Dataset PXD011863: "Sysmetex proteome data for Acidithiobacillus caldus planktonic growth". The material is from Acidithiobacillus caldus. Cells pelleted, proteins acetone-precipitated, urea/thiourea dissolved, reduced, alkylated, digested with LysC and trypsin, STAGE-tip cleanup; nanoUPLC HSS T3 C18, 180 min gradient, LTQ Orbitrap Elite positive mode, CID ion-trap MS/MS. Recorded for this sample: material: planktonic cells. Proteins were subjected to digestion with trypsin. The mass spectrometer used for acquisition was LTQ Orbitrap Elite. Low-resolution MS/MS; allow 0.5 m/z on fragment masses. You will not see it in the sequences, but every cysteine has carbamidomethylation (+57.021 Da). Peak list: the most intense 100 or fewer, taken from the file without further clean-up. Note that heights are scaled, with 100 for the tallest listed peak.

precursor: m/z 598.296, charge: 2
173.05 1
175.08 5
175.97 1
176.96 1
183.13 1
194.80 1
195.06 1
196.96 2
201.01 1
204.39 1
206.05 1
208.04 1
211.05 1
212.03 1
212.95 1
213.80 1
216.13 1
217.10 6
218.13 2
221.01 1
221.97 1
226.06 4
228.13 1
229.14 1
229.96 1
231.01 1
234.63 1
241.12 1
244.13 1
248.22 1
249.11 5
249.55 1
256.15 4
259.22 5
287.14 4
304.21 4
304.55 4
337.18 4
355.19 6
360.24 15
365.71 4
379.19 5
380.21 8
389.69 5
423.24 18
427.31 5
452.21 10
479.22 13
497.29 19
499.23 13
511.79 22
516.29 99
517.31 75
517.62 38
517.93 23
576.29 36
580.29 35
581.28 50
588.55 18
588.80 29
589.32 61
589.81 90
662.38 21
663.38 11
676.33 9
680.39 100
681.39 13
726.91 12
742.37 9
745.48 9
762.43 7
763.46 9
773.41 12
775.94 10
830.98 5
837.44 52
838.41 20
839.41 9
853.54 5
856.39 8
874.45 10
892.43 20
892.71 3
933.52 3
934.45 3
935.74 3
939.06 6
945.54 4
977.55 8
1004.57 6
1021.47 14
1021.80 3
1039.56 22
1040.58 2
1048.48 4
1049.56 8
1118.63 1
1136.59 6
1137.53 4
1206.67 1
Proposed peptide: RFPDQETFR 0.99
Molecular formula: C53H78N16O16 | Calculated mass: 1194.5782 Da | Share of listed intensity explained: 35% | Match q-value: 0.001 | Neutral mass: 1194.577 Da | Order not fixed by the main ion series: P3-D4, Q5-E6
Explained peaks:
* 175.08 = y1
* 423.24 = y3
* 680.39 = y5
* 892.43 = y7
* 1039.56 = y8
* 516.29 = b4
* 773.41 = b6
* 874.45 = b7
* 1021.47 = b8
* 662.38 = y5-H2O
* 287.14 = b2-NH3
* 499.23 = b4-NH3
* 856.39 = b7-H2O
* 1004.57 = b8-NH3
* 589.32 = p-H2O++
* 681.39 = y5 isotope
* 1040.58 = y8 isotope